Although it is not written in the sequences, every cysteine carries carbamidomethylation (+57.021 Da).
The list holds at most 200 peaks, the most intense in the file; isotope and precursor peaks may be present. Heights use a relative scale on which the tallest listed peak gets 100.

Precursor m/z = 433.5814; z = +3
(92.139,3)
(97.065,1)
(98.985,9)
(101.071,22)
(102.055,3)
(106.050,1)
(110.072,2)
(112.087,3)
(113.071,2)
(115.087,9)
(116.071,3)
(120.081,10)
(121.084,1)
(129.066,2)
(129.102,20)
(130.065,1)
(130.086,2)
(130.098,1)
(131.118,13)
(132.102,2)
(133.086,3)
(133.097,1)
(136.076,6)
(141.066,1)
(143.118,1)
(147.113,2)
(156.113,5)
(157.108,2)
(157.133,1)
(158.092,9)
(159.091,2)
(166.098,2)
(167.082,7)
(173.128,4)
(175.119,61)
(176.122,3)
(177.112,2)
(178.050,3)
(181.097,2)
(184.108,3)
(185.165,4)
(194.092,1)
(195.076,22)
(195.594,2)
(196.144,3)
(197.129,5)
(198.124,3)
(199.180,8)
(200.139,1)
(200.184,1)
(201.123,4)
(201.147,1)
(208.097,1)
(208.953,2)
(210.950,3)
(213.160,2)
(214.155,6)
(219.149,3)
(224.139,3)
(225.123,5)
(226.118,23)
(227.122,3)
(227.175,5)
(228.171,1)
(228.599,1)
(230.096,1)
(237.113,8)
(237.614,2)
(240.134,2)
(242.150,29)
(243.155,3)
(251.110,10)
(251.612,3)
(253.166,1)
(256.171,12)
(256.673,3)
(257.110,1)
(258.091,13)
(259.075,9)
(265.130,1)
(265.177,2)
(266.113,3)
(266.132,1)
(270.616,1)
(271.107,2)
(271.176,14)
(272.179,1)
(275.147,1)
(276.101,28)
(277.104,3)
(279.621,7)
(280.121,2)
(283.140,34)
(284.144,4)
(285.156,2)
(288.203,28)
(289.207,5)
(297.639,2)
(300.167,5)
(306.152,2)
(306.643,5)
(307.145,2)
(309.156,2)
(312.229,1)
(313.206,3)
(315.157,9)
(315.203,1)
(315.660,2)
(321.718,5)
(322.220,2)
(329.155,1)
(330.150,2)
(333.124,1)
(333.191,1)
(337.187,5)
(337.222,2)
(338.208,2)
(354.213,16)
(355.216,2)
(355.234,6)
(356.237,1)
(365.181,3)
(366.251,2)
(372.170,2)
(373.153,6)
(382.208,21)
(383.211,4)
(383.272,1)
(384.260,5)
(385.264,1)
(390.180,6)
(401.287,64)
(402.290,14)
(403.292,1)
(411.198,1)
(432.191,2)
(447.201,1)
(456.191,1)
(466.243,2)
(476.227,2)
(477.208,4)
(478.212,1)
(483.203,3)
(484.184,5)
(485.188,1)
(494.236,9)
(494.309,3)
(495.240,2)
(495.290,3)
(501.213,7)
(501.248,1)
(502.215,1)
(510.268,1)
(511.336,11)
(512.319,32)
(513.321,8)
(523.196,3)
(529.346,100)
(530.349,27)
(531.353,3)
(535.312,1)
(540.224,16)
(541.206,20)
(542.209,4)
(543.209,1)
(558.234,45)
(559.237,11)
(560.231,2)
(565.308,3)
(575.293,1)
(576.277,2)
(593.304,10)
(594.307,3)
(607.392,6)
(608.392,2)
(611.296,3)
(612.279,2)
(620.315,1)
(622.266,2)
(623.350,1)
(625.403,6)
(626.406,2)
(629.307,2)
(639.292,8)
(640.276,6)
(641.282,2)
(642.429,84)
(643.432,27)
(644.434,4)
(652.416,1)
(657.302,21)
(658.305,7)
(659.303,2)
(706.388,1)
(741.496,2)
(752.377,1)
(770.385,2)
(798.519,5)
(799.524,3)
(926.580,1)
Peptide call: QM[+15.9949]PQGVLQLLR (confidence 99%)
Elemental formula: C56H99N17O16S
Theoretical neutral mass: 1297.7176 Da
Intensity explained: 72%
Protein match: Flagellin (fla, L7VMT1)
Protein positions: 404-414
Order not fixed by the main ion series: Q1-M2
Assigned peaks: 175.119 (y1 +R), 288.203 (y2 +L), 401.287 (y3 +L), 201.147 (y3++), 529.346 (y4 +Q), 265.177 (y4++), 642.429 (y5 +L), 321.718 (y5++), 741.496 (y6 +V), 798.519 (y7 +G), 926.580 (y8 +Q), 512.319 (y9++ +P), 276.101 (b2 +QM[+15.9949]), 373.153 (b3 +P), 501.213 (b4 +Q), 558.234 (b5 +G), 657.302 (b6 +V), 770.385 (b7 +L), 157.108 (y1-H2O), 158.092 (y1-NH3), 271.176 (y2-NH3), 384.260 (y3-NH3), 511.336 (y4-H2O), 625.403 (y5-NH3), 313.206 (y5-NH3++), 258.091 (b2-H2O), 259.075 (b2-NH3), 309.156 (b3-CH4SO), 483.203 (b4-H2O), 484.184 (b4-NH3), 494.236 (b5-CH4SO), 540.224 (b5-H2O), 541.206 (b5-NH3), 593.304 (b6-CH4SO), 639.292 (b6-H2O), 640.276 (b6-NH3), 706.388 (b7-CH4SO), 752.377 (b7-H2O), 101.071 (a1), 629.307 (a6), 185.165 (int(VL-CO)), 198.124 (int(PQ-CO)), 199.180 (int(LL-CO)), 213.160 (int(VL)), 214.155 (int(LQ-CO)), 226.118 (int(PQ)), 227.175 (int(LL)), 242.150 (int(LQ)), 283.140 (int(PQG)), 285.156 (int(QGV)), 355.234 (int(LQL)), 382.208 (int(PQGV)), 495.290 (int(PQGVL)), 623.350 (int(PQGVLQ)), 112.087 (imm R-NH3), 176.122 (y1 isotope), 200.184 (int(LL-CO) isotope), 227.122 (int(PQ) isotope), 243.155 (int(LQ) isotope), 272.179 (y2-NH3 isotope), 277.104 (b2 isotope), 284.144 (int(PQG) isotope), 289.207 (y2 isotope), 322.220 (y5++ isotope), 356.237 (int(LQL) isotope), 383.211 (int(PQGV) isotope), 385.264 (y3-NH3 isotope), 402.290 (y3 isotope), 403.292 (y3 2nd isotope), 485.188 (b4-NH3 isotope), 495.240 (b5-CH4SO isotope), 502.215 (b4 isotope), 530.349 (y4 isotope), 531.353 (y4 2nd isotope), 542.209 (b5-NH3 isotope), 543.209 (b5-NH3 2nd isotope), 559.237 (b5 isotope), 594.307 (b6-CH4SO isotope), 626.406 (y5-NH3 isotope), 641.282 (b6-NH3 isotope), 643.432 (y5 isotope), 644.434 (y5 2nd isotope), 658.305 (b6 isotope), 659.303 (b6 2nd isotope), 799.524 (y7 isotope)

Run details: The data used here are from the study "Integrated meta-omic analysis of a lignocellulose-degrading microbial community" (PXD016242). Sample conditions: organism: SEM1b microbial consortium (Ruminiclostridium thermocellum, Coprothermobacter proteolyticus, Methanothermobacter thermautotrophicus and others); material: cells from culture; medium: spruce cellulose medium; time: 38 h. The proteins had been digested by trypsin. Spectra from Q Exactive, fragmentation method HCD.